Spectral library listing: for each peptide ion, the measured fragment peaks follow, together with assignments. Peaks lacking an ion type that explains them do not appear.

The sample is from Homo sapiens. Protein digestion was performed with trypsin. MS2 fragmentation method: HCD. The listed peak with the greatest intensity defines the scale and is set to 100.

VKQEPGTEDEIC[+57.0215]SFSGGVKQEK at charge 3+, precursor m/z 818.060
101.071  10% <imm(Q)>
102.055  10% <imm(E)>
120.081  17% <imm(F)>
129.102  100% <y1-H2O>
130.086  10% <y1-NH3>
133.043  17% <imm(C(cam))>
147.112  13% <y1>
228.170  11% <b2>
356.227  10% <b3>
386.200  12% <y3-H2O>
387.187  4% <y3-NH3>
485.267  4% <b4>
500.195  15% <int. PGTED>
532.309  8% <y4>
745.416  13% <y7>
832.448  22% <y8>
979.516  9% <y9>
984.453  16% <b9>
1066.539  12% <y10>
1113.497  5% <b10>
1226.571  14% <b11>
Confidence in the match: 0.99

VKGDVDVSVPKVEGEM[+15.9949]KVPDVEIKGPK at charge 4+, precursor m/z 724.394
102.055  4% <imm(E)>
129.102  100% <y1-H2O>
130.086  4% <y1-NH3>
147.113  5% <y1>
226.154  12% <y2-H2O>
228.170  5% <b2>
244.165  4% <y2>
301.186  8% <y3>
312.156  3% <int. VPD>
387.148  6% <int. GDVD>
429.281  5% <y4>
441.197  9% <int. PDVE>
491.783  7% <y9++>
542.368  4% <y5>
554.282  5% <int. PDVEI>
614.308  5% <b6>
640.331  6% <int. PKVEGE>
682.373  3% <int. PDVEIK>
770.487  6% <y7>
782.403  3% <b8-H2O>
800.413  7% <b8>
843.422  4% <b16++>
899.494  3% <b9>
966.545  4% <y18-CH4SO++>
982.557  43% <y9>
998.540  5% <y18++>
1081.636  4% <y10>
Confidence in the match: 0.99

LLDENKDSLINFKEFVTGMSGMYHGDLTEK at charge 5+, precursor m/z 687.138
104.053  23% <imm(M)>
110.072  13% <imm(H)>
120.081  43% <imm(F)>
129.102  52% <y1-H2O>
136.076  16% <imm(Y)>
147.113  14% <y1>
199.181  100% <a2>
227.175  35% <b2>
341.219  16% <int. LIN>
400.200  11% <y7++>
481.735  9% <y8++>
490.284  10% <y4>
575.759  11% <y10++>
619.280  40% <y11++>
662.338  27% <y6>
684.797  15% <y12++>
713.309  38% <y13++>
763.834  46% <y14++>
799.393  24% <y7>
813.368  14% <y15++>
886.900  10% <y16++>
897.436  10% <b8-H2O>
903.975  12% <b15++>
904.470  17% <b15++ isotope>
915.443  26% <b8>
951.421  10% <y17++>
951.926  14% <y17++ isotope>
962.458  13% <y8>
1028.529  21% <b9>
1150.530  14% <y10>
1237.557  12% <y11>
Confidence in the match: 0.99

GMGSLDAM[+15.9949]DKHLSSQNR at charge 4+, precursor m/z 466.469
101.071  69% <imm(Q)>
104.053  14% <imm(M)>
110.072  32% <imm(H)>
161.074  100% <a2>
175.119  20% <y1>
189.069  35% <b2>
421.218  13% <y7++>
485.264  20% <y8++>
504.255  19% <y4>
510.915  24% <y13+++>
558.932  23% <y15+++>
559.269  33% <y15+++ isotope>
584.297  13% <y10-CH4SO++>
591.284  76% <y5>
616.296  21% <y10++>
651.812  38% <y11++>
677.326  50% <y12-CH4SO++>
700.321  16% <y12-H2O++>
704.366  42% <y6>
709.327  91% <y12++>
733.866  12% <y13-CH4SO++>
765.870  24% <y13++>
841.424  41% <y7>
Confidence in the match: 0.99

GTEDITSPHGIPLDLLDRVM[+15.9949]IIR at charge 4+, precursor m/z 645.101
102.055  56% <imm(E)>
110.072  29% <imm(H)>
131.082  83% <a2>
141.066  58% <b2-H2O>
159.077  64% <b2>
175.119  20% <y1>
201.124  27% <int. DI-CO>
229.119  14% <int. DI>
245.077  25% <int. ED>
270.109  30% <b3-H2O>
385.135  14% <b4-H2O>
403.147  26% <b4>
540.849  14% <y9-CH4SO++>
572.848  37% <y9++>
593.011  48% <y15+++>
625.362  48% <y16+++>
640.593  14% <p-H2O++++>
640.845  36% <p-NH3++++>
641.099  27% <p-NH3++++ isotope>
654.372  22% <y17+++>
688.055  57% <y18+++>
703.435  34% <y12-CH4SO++>
725.750  38% <y19+++>
735.429  77% <y12++>
764.091  73% <y20+++>
788.484  27% <y14-CH4SO++>
807.106  51% <y21+++>
807.440  100% <y21+++ isotope>
820.482  55% <y14++>
905.544  19% <y16-CH4SO++>
906.041  23% <y16-CH4SO++ isotope>
937.538  46% <y16++>
Confidence in the match: 0.99